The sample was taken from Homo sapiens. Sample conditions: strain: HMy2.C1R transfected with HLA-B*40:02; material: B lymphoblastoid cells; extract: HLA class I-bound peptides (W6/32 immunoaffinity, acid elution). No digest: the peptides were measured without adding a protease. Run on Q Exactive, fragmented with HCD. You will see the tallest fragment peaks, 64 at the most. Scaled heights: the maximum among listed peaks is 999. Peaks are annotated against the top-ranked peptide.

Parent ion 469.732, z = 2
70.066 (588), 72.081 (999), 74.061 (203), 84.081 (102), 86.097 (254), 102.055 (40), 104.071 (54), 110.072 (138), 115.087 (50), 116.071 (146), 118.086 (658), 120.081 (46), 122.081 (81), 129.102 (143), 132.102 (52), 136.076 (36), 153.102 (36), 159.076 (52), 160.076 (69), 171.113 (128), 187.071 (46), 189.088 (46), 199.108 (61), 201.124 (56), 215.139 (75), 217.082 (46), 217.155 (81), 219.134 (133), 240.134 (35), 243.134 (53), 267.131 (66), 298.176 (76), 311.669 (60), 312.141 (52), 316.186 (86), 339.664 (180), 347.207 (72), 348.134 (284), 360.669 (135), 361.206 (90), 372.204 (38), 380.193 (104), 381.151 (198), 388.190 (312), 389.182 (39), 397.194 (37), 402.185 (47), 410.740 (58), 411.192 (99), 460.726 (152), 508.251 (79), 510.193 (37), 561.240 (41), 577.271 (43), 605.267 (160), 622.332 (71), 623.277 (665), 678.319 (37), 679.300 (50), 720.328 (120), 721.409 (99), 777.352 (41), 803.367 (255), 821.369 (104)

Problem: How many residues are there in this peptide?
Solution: It contains 9 residues.

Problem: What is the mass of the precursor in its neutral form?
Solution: 937.449 Da, which is the difference m/z − 1.00728 multiplied by 2.

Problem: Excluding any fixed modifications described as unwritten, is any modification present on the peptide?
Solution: None.

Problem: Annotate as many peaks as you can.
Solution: 118.086 = y1 +V; 219.134 = y2 +T; 316.186 = y3 +P; 243.134 = b2 +LE; 380.193 = b3 +H; 508.251 = b5 +GA; 623.277 = b6 +D; 312.141 = b6++; 720.328 = b7 +P; 360.669 = b7++; 821.369 = b8 +T; 411.192 = b8++; 201.124 = y2-H2O; 298.176 = y3-H2O; 678.319 = y7-H2O; 339.664 = y7-H2O++; 605.267 = b6-H2O; 803.367 = b8-H2O; 402.185 = b8-H2O++; 215.139 = a2; 460.726 = p-H2O++; 159.076 = int AD-CO; 171.113 = int PT-CO; 187.071 = int AD; 199.108 = int PT; 381.151 = int HGAD; 70.066 = imm. P; 72.081 = imm. V; 74.061 = imm. T; 86.097 = imm. L/I; 102.055 = imm. E; 110.072 = imm. H

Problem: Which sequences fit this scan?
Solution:
1) LEHGADPTV (99%)

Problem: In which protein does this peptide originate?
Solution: Ankyrin repeat and SOCS box protein 7 (ASB7, Q9H672), residues 67 to 75.

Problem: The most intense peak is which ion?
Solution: The peak at m/z 72.081 belongs to imm. V, i.e. the immonium ion of valine.

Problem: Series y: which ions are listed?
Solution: y1, y2 and y3.

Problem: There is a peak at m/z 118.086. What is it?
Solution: It is y1 at m/z 118.086: the last residue (V), charge 1+.